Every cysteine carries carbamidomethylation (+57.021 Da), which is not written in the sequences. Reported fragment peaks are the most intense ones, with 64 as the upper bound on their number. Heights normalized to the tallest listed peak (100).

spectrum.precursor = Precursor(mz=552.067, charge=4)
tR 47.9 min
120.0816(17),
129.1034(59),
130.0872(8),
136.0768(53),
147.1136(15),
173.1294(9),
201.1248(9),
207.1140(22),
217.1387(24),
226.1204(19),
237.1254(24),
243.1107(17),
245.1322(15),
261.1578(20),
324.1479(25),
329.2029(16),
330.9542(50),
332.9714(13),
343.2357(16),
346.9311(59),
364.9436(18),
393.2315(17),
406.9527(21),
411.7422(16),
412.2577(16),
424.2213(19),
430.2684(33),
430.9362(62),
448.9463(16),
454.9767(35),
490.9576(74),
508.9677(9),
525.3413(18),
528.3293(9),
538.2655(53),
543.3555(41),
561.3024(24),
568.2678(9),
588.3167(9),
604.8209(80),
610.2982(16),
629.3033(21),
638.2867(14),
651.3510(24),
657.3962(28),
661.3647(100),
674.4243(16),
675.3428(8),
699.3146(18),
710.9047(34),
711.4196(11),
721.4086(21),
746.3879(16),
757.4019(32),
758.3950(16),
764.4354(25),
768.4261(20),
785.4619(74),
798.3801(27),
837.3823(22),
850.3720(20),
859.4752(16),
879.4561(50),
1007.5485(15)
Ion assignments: 129.1034 = y1-H2O; 130.0872 = y1-NH3; 136.0768 = immonium Y; 147.1136 = y1; 173.1294 = int. IS-CO; 201.1248 = int. IS; 243.1107 = int. NQ; 261.1578 = y2; 329.2029 = b6(2+); 343.2357 = b3; 393.2315 = b7(2+); 412.2577 = b4-H2O; 424.2213 = y3; 430.2684 = b4; 525.3413 = b5-H2O; 538.2655 = y4; 543.3555 = b5; 561.3024 = y9(2+); 604.8209 = y10(2+); 651.3510 = y5; 657.3962 = b6; 661.3647 = y11(2+); 710.9047 = y12(2+); 721.4086 = b13(2+); 764.4354 = y6; 768.4261 = b7-NH3; 785.4619 = b7; 879.4561 = y7
Possible sequences:
1. KTISINQVLSNKDLINYNK (0.99)
Modified residues: none
Explained intensity: 52%
Backbone bonds with an ion: 15 of 18
From protein: Protein-arginine deiminase type-3 (PADI3, Q9ULW8)
Precursor neutral mass: 2204.239 Da

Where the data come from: The analysed material came from Homo sapiens. The fragments were produced by HCD.